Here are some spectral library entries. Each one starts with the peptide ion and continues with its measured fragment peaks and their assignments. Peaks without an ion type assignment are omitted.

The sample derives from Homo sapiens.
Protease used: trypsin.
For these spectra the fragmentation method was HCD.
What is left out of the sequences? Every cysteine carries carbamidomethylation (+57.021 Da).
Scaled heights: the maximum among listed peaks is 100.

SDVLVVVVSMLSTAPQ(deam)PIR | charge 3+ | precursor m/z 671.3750
171.149	10	int(VV-28)
175.119	13	y1
185.165	8	int(VL-28)
199.144	13	int(VV)
203.066	13	b2
213.160	15	int(VL)
274.139	7	a3
298.213	6	int(VVV)
302.135	59	b3
306.180	8	y5^2+
312.228	9	int(VLV)
368.229	13	y3-17
385.256	40	y3
387.222	5	a4
397.208	5	b4-18
415.219	30	b4
431.233	5	int(VSML)
496.279	8	b5-18
514.288	24	b5
595.343	5	b6-18
611.353	100	y5
682.389	23	y6
712.426	8	b7
783.438	17	y7
870.471	30	y8
983.553	10	y9
1201.626	5	y11
Match confidence: almost certain, 99%